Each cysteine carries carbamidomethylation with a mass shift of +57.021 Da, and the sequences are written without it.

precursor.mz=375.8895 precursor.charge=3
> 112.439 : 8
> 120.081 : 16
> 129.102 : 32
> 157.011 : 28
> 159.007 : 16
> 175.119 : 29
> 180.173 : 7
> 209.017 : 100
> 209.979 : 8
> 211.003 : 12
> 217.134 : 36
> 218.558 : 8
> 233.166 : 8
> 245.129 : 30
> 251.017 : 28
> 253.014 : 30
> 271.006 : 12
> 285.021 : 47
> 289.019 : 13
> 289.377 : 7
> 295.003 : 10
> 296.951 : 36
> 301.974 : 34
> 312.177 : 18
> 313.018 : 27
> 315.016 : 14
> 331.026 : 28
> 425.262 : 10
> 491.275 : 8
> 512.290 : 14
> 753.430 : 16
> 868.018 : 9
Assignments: 175.119: y1, 312.177: y2, 425.262: y3, 512.290: y4, 753.430: y6, 120.081: F immonium
Leading candidate: KPFLQSLHR (probable, 90%)
Modifications: none; Chemical formula: C52H84N16O12; Error: +1.1 ppm; Intensity explained: 15%; Backbone bonds with an ion: 5 of 8

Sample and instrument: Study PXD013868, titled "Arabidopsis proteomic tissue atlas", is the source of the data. Organism: Arabidopsis thaliana. Recorded for this sample: strain: Columbia-0; genotype: wild type. Proteolytic enzyme: trypsin. MS instrument: Q Exactive HF | fragmentation: HCD.